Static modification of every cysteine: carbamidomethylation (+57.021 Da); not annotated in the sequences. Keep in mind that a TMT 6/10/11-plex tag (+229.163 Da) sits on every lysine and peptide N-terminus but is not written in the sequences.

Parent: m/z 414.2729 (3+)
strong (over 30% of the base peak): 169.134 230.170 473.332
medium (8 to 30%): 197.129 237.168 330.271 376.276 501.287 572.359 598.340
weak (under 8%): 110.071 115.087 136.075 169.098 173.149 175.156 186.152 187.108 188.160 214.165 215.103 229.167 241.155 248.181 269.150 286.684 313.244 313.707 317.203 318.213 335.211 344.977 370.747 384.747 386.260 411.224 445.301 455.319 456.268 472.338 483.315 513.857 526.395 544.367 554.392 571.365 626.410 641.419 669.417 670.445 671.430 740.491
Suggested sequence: TLGLGPPK
Certainty: possible
Peak assignments:
230.17: cleaved tag
237.17: y2^2
370.75: y5^2
376.28: y1
455.32: y2-H2O
473.33: y2
483.32: b3-H2O
671.43: b5
740.49: y5

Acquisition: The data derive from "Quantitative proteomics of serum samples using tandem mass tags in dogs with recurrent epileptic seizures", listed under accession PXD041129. This one is from Canis lupus. Sample conditions: material: serum. Cleaved with trypsin. The measurements were made on Q Exactive.